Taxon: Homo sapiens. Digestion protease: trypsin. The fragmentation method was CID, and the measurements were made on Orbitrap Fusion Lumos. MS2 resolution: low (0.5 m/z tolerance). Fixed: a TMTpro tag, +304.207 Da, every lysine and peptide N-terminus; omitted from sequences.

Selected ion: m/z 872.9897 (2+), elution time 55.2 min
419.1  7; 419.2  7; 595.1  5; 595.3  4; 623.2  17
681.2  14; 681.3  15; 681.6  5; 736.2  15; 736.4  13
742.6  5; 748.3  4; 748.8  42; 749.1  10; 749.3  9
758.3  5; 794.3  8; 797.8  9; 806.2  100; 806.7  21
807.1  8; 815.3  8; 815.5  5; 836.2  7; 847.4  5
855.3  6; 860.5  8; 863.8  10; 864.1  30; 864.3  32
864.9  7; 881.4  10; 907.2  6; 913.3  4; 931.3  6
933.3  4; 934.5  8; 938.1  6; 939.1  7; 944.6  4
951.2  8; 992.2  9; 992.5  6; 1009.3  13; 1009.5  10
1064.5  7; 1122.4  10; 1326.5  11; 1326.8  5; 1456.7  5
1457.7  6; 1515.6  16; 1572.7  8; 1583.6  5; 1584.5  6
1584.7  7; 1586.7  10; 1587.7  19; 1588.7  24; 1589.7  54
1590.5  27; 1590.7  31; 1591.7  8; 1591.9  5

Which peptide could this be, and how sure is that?
NGFIQSLKDD (high)

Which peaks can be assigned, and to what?
419.1 = b1; 595.1 = a3; 623.2 = b3; 681.3 = y3; 736.2 = b4; 748.8 = b8²⁺; 794.3 = y4; 806.2 = b9²⁺; 847.4 = b5-NH3; 863.8 = parent-H2O²⁺; 881.4 = y5; 933.3 = b6-H2O; 934.5 = b6-NH3; 951.2 = b6; 992.5 = y6-NH3; 1009.3 = y6; 1064.5 = b7; 1122.4 = y7; 1326.5 = y9

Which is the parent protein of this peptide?
Immunoglobulin G-binding protein A (spa, P38507, Staphylococcus aureus), residues 62 to 71.

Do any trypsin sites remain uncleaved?
1 (after K8).

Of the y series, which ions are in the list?
y3, y4, y5, y6, y7 and y9.

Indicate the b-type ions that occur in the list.
b1, b3, b4, b6, b7, b8 and b9.